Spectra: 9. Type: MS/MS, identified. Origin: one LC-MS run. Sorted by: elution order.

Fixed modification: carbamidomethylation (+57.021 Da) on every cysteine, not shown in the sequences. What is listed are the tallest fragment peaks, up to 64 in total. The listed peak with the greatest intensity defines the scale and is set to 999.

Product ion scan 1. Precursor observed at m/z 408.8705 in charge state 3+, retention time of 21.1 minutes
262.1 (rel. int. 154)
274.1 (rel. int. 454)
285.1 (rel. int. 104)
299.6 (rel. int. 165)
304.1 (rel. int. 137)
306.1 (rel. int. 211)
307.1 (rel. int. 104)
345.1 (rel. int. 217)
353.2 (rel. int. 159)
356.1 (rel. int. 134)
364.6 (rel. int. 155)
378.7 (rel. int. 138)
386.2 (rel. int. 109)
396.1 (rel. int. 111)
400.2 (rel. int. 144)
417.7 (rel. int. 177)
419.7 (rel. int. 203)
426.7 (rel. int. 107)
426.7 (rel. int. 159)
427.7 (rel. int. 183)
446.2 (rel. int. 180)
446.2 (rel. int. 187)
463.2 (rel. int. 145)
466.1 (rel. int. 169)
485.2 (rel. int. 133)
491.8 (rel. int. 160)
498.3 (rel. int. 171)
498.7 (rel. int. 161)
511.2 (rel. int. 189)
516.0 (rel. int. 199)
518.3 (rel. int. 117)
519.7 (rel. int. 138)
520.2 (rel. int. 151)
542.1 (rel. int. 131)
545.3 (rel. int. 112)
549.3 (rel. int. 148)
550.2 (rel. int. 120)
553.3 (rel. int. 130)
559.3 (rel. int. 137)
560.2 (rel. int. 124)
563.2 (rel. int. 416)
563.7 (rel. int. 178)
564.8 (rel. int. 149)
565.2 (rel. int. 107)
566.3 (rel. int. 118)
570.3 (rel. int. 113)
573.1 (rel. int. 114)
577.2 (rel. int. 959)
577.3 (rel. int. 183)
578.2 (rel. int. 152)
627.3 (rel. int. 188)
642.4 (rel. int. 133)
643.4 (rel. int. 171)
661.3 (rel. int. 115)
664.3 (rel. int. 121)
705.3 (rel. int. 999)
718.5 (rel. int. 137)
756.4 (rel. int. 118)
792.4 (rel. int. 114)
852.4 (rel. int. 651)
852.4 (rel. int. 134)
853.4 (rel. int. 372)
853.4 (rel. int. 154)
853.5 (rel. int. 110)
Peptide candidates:
- VSWFKDAESR 0.99
Elemental formula: C55H81N15O17; Theoretical neutral mass: 1223.5935 Da; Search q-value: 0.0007
Explained peaks: 262.1 (y2), 353.2 (y6^2), 417.7 (b7^2 or y7-18^2), 426.7 (y7^2), 519.7 (y8^2), 520.2 (b4), 563.2 (y9^2), 577.2 (y5), 705.3 (y6), 852.4 (y7)

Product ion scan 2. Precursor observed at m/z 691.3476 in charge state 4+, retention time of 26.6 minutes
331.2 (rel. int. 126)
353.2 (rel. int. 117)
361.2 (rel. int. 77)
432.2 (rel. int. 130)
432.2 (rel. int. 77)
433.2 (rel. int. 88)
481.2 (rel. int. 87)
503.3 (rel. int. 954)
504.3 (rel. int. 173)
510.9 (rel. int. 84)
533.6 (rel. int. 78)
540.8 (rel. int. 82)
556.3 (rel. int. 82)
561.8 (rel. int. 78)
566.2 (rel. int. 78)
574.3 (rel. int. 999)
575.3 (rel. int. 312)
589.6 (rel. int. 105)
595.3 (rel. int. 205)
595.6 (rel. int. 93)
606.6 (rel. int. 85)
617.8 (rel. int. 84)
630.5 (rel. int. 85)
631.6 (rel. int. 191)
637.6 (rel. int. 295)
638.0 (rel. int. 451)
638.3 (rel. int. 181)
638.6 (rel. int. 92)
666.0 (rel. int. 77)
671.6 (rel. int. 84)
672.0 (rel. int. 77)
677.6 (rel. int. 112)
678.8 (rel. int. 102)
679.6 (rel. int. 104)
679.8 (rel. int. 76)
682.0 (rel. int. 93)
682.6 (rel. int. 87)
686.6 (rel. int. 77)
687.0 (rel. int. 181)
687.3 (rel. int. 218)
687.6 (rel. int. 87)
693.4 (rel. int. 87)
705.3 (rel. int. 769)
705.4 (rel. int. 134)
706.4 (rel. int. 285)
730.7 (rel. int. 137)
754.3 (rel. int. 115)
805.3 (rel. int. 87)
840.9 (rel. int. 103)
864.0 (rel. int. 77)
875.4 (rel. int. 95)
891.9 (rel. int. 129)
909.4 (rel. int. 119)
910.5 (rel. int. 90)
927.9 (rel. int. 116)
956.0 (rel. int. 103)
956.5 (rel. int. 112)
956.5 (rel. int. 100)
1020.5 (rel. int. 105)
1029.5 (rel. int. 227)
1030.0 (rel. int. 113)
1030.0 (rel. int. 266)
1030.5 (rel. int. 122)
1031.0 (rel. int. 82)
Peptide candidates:
- EGGETM[Oxidation]KLVVTRHEQAAGFMAATVGR 0.90
Elemental formula: C116H192N36O38S2; Theoretical neutral mass: 2761.3640 Da; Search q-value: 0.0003
Explained peaks: 331.2 (y3), 353.2 (y7^2), 432.2 (y4), 481.2 (b9^2), 503.3 (y5), 504.3 (y5 iso1), 556.3 (y6-18), 574.3 (y6), 575.3 (y6 iso1), 638.0 (b18^3), 672.0 (y19^3), 705.3 (y7), 891.9 (b16^2), 909.4 (y9), 927.9 (b17^2), 956.5 (b18^2), 1030.0 (b19^2)

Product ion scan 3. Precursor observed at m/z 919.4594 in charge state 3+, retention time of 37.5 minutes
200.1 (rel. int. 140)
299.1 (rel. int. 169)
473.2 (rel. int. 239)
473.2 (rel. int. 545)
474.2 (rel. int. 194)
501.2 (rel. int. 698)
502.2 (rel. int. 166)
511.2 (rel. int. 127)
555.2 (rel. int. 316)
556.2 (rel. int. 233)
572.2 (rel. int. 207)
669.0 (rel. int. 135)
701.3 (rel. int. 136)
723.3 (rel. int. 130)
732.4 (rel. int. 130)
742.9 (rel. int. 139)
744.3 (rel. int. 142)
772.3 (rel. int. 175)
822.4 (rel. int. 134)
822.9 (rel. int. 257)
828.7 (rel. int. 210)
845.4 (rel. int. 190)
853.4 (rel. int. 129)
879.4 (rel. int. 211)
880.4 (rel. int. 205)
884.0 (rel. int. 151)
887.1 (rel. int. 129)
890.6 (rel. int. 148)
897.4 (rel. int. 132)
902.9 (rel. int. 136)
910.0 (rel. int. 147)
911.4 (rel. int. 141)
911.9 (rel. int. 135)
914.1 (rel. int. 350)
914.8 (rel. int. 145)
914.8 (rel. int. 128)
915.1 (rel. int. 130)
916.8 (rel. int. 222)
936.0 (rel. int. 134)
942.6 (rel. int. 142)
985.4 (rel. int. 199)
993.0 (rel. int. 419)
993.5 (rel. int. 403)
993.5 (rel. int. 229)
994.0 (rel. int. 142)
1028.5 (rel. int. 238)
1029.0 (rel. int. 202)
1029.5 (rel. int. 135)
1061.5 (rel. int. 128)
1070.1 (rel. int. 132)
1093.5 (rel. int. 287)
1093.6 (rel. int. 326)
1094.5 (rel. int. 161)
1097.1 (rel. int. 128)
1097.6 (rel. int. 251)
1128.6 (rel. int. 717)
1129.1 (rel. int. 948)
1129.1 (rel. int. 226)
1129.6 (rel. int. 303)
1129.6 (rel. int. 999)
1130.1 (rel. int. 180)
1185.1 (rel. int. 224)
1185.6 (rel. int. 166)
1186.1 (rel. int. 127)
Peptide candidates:
- SDANLAEADIIVVNGHEIKCIM[Oxidation]ATR 0.90
Elemental formula: C115H194N34O40S2; Theoretical neutral mass: 2755.3633 Da; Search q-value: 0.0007
Explained peaks: 501.2 (b5), 502.2 (b5 iso1), 555.2 (b6-17), 572.2 (b6), 701.3 (b7), 772.3 (b8), 822.4 (y14^2), 828.7 (y22^3), 879.4 (y15^2), 936.0 (y16^2), 993.0 (y17^2), 1028.5 (y18^2), 1093.5 (y19^2), 1129.1 (y20^2), 1185.1 (y21^2)

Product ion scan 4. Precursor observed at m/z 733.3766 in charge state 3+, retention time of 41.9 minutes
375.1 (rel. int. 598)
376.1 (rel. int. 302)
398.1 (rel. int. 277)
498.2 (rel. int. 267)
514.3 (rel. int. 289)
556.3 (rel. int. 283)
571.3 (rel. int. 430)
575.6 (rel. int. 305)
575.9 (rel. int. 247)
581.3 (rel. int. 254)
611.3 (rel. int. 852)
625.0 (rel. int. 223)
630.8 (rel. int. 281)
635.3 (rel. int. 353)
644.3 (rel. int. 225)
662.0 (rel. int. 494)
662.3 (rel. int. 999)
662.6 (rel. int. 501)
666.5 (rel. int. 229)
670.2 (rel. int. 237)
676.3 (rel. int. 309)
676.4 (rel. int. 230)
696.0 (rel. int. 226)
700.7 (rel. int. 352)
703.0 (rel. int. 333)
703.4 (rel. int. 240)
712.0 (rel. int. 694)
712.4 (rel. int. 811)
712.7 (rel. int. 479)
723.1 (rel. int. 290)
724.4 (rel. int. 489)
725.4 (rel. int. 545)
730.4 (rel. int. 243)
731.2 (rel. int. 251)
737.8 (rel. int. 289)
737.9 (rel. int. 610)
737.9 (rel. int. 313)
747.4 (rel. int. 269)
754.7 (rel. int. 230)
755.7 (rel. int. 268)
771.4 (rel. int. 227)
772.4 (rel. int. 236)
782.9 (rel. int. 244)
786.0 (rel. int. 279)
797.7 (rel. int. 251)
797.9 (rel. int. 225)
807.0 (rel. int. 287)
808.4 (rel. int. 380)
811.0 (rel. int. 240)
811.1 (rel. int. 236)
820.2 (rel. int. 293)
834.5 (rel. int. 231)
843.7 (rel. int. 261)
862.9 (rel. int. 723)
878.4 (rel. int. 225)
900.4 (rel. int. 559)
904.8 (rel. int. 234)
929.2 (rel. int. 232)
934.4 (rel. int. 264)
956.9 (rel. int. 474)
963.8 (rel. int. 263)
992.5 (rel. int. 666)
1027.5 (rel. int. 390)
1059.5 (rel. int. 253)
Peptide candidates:
- TLCVHLGFVLGTAGHM[Oxidation]AELR 0.99
Elemental formula: C96H156N28O27S2; Theoretical neutral mass: 2197.1136 Da; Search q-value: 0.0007
Explained peaks: 375.1 (b3), 514.3 (b9^2), 571.3 (b10^2 or b16^3), 575.9 (y16^3), 611.3 (b5), 635.3 (y5), 662.3 (y18^3), 676.4 (b13-18^2), 724.4 (b6), 737.9 (y14^2), 772.4 (y6), 782.9 (b15^2), 862.9 (y16^2), 900.4 (y8), 992.5 (y18^2), 1027.5 (b9)

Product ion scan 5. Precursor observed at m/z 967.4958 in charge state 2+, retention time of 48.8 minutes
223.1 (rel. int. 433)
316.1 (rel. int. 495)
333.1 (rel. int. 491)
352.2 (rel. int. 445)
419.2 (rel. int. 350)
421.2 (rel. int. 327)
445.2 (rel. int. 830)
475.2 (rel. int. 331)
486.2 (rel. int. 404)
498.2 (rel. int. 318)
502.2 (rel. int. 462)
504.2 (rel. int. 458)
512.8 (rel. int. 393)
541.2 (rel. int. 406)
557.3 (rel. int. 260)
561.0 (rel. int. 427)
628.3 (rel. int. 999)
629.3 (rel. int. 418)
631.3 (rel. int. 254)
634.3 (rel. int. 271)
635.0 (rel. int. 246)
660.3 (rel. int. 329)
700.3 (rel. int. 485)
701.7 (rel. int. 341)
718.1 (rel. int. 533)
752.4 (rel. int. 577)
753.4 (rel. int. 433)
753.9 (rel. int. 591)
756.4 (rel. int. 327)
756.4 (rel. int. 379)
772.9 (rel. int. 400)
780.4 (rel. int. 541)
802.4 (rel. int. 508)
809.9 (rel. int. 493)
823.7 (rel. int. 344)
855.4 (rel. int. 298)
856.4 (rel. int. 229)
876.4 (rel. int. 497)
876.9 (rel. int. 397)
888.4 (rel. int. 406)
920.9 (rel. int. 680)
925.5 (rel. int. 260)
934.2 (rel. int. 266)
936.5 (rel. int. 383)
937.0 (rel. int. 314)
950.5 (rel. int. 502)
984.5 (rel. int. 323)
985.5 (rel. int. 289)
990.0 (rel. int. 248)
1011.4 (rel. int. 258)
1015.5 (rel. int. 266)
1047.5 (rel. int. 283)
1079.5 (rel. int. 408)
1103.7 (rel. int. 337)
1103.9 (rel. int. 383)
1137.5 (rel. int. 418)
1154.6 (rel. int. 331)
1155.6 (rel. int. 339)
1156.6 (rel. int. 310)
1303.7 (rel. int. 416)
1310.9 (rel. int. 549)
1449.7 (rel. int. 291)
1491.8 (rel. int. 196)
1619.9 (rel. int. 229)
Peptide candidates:
- LAMIGM[Oxidation]FGLEVQSHVTGK 0.98
Elemental formula: C85H140N22O25S2; Theoretical neutral mass: 1932.9801 Da
Explained peaks: 316.1 (b3), 486.2 (b5), 541.2 (y5), 628.3 (y6), 629.3 (y6 iso1), 752.4 (a7), 753.9 (y14^2), 756.4 (y7), 780.4 (b7), 809.9 (y15^2), 855.4 (y8), 950.5 (b9), 984.5 (y9), 1079.5 (b10), 1154.6 (y11)

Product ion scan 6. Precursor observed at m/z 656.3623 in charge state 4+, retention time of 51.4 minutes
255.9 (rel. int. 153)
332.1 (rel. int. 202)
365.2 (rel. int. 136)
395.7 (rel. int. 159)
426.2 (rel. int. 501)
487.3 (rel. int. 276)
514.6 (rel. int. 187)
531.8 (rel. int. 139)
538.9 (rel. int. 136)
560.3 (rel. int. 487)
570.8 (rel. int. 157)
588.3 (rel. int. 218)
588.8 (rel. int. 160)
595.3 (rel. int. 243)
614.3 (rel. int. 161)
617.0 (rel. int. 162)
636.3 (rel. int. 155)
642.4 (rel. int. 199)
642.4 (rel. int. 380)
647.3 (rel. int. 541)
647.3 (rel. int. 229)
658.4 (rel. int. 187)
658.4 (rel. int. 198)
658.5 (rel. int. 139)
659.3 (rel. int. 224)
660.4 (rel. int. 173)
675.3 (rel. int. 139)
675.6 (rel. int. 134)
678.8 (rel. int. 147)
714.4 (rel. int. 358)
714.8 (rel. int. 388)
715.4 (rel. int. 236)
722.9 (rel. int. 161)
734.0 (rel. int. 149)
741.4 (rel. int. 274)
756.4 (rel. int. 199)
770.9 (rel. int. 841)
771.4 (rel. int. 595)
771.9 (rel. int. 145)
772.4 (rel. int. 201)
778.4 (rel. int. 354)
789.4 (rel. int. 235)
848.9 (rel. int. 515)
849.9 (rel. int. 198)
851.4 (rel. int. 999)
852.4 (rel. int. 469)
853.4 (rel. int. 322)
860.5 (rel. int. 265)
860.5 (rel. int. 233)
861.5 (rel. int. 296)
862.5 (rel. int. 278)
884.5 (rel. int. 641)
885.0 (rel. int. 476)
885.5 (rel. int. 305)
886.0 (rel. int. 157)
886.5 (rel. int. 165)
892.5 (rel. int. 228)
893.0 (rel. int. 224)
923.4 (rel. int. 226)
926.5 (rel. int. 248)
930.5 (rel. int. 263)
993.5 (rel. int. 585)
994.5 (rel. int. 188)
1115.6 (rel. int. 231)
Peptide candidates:
- VSEVYHGRLAMLAIVGAVVPDIQGK 0.90
Elemental formula: C118H196N32O33S; Theoretical neutral mass: 2621.4363 Da; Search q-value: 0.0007
Explained peaks: 332.1 (y3), 560.3 (y5), 678.8 (b12^2), 714.8 (b13^2), 756.4 (y7), 770.9 (b14^2), 848.9 (b16^2), 884.5 (b17^2), 926.5 (y9)

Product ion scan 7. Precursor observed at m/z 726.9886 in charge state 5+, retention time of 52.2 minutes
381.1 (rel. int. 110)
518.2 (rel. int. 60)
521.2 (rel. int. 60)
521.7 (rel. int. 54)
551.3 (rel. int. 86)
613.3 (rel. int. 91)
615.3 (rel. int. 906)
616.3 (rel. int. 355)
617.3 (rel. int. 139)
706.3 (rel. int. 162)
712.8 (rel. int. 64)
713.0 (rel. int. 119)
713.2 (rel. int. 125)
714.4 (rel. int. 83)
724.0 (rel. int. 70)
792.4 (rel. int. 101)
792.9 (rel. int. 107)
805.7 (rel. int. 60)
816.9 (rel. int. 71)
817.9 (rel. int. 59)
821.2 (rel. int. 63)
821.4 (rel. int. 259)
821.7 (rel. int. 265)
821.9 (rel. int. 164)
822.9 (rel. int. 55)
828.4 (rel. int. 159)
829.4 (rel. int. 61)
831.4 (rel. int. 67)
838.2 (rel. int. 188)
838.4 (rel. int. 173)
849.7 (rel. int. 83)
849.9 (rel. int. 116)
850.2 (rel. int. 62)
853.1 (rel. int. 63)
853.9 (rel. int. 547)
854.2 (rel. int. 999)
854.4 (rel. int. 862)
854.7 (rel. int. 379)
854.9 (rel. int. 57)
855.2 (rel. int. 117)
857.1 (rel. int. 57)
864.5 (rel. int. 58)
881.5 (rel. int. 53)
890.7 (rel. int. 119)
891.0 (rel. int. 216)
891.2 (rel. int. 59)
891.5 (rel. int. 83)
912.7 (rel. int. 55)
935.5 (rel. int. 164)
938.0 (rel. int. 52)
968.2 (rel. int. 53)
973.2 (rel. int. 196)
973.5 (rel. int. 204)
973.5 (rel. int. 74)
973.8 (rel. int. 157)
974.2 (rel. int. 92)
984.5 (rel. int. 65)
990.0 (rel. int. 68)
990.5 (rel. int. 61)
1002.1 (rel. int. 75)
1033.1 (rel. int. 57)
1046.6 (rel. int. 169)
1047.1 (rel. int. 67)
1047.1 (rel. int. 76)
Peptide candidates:
- AFMDTGLARVTTGARIFAVLKGVVDGGVNVPHSM[Oxidation]K 0.90
Elemental formula: C160H264N46O46S2; Theoretical neutral mass: 3629.9174 Da; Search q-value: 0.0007
Explained peaks: 381.1 (y3), 518.2 (y4), 615.3 (y5), 616.3 (y5 iso1), 706.3 (y14^2), 792.9 (b23^3), 828.4 (y7), 829.4 (y7 iso1), 935.5 (a9 or b28^3), 973.5 (b29^3), 984.5 (y9), 990.0 (b19^2), 1046.6 (b20^2)

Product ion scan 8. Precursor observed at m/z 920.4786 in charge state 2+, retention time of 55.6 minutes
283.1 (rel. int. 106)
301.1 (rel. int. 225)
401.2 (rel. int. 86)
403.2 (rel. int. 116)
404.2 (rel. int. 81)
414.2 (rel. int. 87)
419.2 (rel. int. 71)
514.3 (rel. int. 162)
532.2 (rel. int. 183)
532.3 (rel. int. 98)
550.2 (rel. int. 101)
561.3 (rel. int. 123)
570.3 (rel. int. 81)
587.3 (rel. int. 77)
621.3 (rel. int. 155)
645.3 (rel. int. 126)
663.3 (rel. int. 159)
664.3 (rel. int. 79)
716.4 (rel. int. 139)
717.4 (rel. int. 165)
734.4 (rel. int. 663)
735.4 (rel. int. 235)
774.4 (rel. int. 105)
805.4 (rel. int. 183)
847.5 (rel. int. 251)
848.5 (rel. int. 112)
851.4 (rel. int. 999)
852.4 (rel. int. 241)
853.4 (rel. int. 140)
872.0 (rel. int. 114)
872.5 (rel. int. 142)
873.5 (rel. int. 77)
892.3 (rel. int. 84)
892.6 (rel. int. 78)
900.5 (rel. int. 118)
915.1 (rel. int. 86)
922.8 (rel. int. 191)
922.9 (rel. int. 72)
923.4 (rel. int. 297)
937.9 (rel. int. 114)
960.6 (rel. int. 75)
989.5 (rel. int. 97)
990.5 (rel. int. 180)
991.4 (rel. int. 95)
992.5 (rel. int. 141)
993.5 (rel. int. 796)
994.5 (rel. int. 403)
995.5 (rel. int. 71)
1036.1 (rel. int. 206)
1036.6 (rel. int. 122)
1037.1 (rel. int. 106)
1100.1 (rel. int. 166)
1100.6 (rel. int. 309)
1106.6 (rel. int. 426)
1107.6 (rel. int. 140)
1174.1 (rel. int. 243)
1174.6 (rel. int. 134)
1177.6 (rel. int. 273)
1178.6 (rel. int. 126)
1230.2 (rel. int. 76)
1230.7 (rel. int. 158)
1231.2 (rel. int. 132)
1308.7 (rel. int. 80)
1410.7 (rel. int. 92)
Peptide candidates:
- LGFITMAIAAPTEYWR 0.90
Elemental formula: C87H130N20O22S; Theoretical neutral mass: 1838.9389 Da; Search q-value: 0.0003
Explained peaks: 403.2 (a4), 514.3 (b5-18), 532.2 (b5), 645.3 (b6-18), 663.3 (b6), 664.3 (b6 iso1), 716.4 (b7-18), 734.4 (b7), 735.4 (b7 iso1), 847.5 (b8), 848.5 (b8 iso1), 851.4 (y6), 852.4 (y6 iso1), 900.5 (b9-18), 989.5 (b10), 993.5 (y8), 994.5 (y8 iso1), 1106.6 (y9), 1107.6 (y9 iso1), 1177.6 (y10), 1178.6 (y10 iso1), 1308.7 (y11)

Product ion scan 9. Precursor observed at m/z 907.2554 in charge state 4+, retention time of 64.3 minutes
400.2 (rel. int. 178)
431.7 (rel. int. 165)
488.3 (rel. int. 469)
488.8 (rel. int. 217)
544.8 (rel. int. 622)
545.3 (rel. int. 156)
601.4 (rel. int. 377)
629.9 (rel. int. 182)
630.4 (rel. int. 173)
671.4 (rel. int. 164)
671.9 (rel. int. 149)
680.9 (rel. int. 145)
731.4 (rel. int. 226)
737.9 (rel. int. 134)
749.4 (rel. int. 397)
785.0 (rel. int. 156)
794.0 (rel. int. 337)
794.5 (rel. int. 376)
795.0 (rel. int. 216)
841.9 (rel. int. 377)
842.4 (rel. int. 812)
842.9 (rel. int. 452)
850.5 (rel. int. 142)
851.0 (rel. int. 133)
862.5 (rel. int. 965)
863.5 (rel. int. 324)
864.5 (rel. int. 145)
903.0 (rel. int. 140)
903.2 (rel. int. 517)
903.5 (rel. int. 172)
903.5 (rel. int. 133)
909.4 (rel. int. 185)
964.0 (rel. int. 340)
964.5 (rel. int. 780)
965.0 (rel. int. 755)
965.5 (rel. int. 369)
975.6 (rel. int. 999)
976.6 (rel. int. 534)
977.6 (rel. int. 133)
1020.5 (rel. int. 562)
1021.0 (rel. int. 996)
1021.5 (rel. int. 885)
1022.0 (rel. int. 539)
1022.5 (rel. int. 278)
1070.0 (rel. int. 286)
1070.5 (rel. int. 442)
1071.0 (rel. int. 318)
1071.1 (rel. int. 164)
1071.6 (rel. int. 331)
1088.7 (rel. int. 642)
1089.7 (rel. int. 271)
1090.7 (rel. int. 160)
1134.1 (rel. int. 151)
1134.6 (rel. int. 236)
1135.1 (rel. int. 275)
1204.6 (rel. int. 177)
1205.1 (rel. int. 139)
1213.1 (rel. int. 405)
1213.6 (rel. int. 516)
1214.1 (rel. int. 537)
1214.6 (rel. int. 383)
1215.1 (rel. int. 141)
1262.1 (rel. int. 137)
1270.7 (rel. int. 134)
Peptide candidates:
- LVHAQSILLILGTQVLLMGAAEAYRTGNGLGNFGK 0.90
Elemental formula: C163H269N45O46S; Theoretical neutral mass: 3624.9814 Da; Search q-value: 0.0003
Explained peaks: 431.7 (b8^2), 488.3 (b9^2), 544.8 (b10^2), 601.4 (b11^2), 629.9 (b12^2), 680.9 (y20^3 or b13^2), 731.4 (b7-18), 749.4 (b7), 794.0 (b15^2), 842.4 (y17^2), 850.5 (b16^2), 862.5 (b8), 903.0 (parent-18^4), 964.0 (y19^2), 964.5 (y10), 975.6 (b9), 976.6 (b9 iso1), 1021.0 (y20^2), 1070.5 (y21^2), 1088.7 (b10), 1089.7 (b10 iso1), 1134.6 (y22^2), 1213.1 (y24^2)

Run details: The sample material stems from Euglena gracilis. Euglena gracilis cells were grown aerobically in nitrogen-free medium and then shifted to sealed, dark, non-shaken anaerobic incubation for 2 days, to study metabolic adaptation to anoxia. Global proteome, phosphoproteome and ubiquitome were profiled with three biological replicates per condition; these runs are the ubiquitinome (K-GG enriched) set. Recorded for this sample: strain: NIES-48; material: cells; treatment: aerobic; medium: nitrogen-free modified Cramer-Myers medium pH 3.5; extract: K-epsilon-GG ubiquitin remnant peptide enrichment; method: timsTOF HT, 60 min gradient, DDA. The protein sample was treated with trypsin for digestion. Fragment m/z values are accurate only to about 0.5.